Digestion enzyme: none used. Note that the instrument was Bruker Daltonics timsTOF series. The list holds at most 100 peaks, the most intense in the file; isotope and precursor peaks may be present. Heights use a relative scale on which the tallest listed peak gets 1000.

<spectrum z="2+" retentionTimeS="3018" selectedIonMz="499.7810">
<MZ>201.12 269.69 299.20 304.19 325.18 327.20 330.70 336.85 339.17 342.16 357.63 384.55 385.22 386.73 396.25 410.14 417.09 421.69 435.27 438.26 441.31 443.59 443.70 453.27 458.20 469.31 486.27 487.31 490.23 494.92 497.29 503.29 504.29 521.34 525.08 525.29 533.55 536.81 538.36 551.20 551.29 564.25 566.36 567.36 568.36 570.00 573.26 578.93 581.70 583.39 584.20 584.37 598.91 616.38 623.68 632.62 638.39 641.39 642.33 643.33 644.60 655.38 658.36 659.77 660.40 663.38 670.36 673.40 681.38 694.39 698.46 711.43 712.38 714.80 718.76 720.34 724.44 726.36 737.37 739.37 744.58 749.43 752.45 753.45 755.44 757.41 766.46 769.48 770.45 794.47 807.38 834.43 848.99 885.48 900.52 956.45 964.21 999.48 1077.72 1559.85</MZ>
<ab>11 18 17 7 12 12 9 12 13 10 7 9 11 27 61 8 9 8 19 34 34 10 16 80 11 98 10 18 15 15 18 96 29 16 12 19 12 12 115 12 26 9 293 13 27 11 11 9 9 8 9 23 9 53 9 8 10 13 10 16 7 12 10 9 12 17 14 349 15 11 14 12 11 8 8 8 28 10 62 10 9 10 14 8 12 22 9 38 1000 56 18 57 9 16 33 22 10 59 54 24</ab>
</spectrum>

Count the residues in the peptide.
It has 9 residues.

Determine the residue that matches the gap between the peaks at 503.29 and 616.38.
Delta = 113.09; match: leucine or isoleucine (L/I) (residue mass 113.08).

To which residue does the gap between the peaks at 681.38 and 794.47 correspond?
Subtraction gives 113.09, which matches the residue mass of leucine or isoleucine (L/I) (113.08).

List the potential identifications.
DLPGIKGLW (confidence 0.99)

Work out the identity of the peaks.
503.29	y4
616.38	y5
673.40	y6
770.45	y7
681.38	b7
794.47	b8
486.27	y4-NH3
663.38	b7-H2O
201.12	a2
299.20	GIK internal
396.25	PGIK internal
453.27	PGIKG internal
566.36	PGIKGL internal
504.29	y4 M+1
567.36	PGIKGL internal M+1

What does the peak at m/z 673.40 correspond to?
The ion y6 gives the peak at m/z 673.40; it corresponds to the last 6 residues (GIKGLW), charge 1+.

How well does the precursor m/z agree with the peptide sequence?
Compared with the calculated m/z (499.7871), the error amounts to -12.2 ppm.